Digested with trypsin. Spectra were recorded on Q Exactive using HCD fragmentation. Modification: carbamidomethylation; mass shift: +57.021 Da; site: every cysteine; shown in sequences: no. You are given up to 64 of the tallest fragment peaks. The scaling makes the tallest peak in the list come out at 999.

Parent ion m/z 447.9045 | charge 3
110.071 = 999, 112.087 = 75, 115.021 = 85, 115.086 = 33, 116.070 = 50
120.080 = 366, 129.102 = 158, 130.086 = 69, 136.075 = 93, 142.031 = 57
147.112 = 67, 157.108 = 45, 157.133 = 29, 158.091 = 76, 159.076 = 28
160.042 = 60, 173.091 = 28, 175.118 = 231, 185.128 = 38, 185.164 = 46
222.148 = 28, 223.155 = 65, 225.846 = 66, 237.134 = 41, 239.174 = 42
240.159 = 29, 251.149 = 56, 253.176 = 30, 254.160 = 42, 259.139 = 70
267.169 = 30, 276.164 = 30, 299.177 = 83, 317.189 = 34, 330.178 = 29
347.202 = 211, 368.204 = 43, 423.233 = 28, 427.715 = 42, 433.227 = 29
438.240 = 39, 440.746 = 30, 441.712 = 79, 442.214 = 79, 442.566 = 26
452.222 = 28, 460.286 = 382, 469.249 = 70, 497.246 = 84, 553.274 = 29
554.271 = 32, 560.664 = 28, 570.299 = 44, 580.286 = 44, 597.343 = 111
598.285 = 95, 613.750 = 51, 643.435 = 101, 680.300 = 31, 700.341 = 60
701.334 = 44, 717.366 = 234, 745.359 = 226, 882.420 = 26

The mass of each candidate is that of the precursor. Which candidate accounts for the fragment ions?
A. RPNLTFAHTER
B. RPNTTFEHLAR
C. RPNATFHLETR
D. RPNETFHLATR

(D)
Looking at matched b and y ions, we get 4 for A, 6 for B, 5 for C and 14 for D.

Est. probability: 99%
Peak identities: 110.071 -> immonium H; 460.286 -> y4; 120.080 -> immonium F; 717.366 -> a6; 175.118 -> y1; 745.359 -> b6; 347.202 -> y3; 597.343 -> y5; 598.285 -> b5; 497.246 -> b4; 299.177 -> y5^2; 442.214 -> b7^2 isotope; 441.712 -> b7^2; 158.091 -> y1-NH3; 112.087 -> immonium R-NH3; 469.249 -> a4; 259.139 -> y2-NH3; 223.155 -> internal HL-CO; 251.149 -> internal HL; 157.108 -> y1-H2O; 580.286 -> b5-H2O; 570.299 -> a5; 368.204 -> b3; 254.160 -> b2; 237.134 -> b2-NH3; 185.128 -> internal LA; 276.164 -> y2; 330.178 -> y3-NH3; 157.133 -> internal LA-CO; 173.091 -> internal AT; 423.233 -> y7^2; 882.420 -> b7